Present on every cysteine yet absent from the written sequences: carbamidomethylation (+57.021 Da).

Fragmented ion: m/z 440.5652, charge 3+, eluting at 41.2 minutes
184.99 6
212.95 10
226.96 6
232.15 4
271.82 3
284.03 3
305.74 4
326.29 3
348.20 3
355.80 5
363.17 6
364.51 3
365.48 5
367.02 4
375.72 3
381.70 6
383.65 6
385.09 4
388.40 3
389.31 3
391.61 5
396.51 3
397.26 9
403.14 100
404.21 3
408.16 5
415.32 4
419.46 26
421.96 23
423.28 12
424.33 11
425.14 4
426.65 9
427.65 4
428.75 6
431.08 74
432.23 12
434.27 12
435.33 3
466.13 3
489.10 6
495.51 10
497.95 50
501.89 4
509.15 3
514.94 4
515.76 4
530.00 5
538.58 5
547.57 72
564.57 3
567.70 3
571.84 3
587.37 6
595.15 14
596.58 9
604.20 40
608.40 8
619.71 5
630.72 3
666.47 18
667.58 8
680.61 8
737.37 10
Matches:
1) [+42.0106]-ALVM[+15.9949]HTYKGNK (99%)
Modifications: acetylation on the N-terminus and oxidation on M4
Elemental formula: C58H94N16O17S
Explained intensity: 37%
Bond coverage: 3 of 10
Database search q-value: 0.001
Protein: Probable elongation factor 1-gamma 2 (At1g57720, Q9FVT2)
Protein positions: 2-12
Species: Arabidopsis thaliana
Measured neutral mass: 1318.674 Da
Order not fixed by the main ion series: M4-K11
Peak labels:
184.99 6 none
212.95 10 none
226.96 6 none
232.15 4 none
271.82 3 none
284.03 3 none
305.74 4 none
326.29 3 b3
348.20 3 none
355.80 5 none
363.17 6 none
364.51 3 none
365.48 5 none
367.02 4 none
375.72 3 none
381.70 6 none
383.65 6 none
385.09 4 none
388.40 3 none
389.31 3 none
391.61 5 none
396.51 3 none
397.26 9 none
403.14 100 y10+++
404.21 3 none
408.16 5 none
415.32 4 none
419.46 26 none
421.96 23 none
423.28 12 none
424.33 11 none
425.14 4 none
426.65 9 none
427.65 4 none
428.75 6 none
431.08 74 none
432.23 12 none
434.27 12 none
435.33 3 none
466.13 3 none
489.10 6 none
495.51 10 none
497.95 50 y8++
501.89 4 none
509.15 3 none
514.94 4 none
515.76 4 none
530.00 5 none
538.58 5 none
547.57 72 y9++
564.57 3 none
567.70 3 none
571.84 3 none
587.37 6 none
595.15 14 none
596.58 9 none
604.20 40 y10++
608.40 8 none
619.71 5 none
630.72 3 none
666.47 18 none
667.58 8 none
680.61 8 none
737.37 10 none

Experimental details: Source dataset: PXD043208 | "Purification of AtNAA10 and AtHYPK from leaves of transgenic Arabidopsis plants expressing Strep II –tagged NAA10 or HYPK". The sample was sourced from Arabidopsis thaliana. Peptides were produced with trypsin as the protease. Acquisition details: instrument Q Exactive HF, fragmentation CID. Fragment m/z values are accurate only to about 0.5.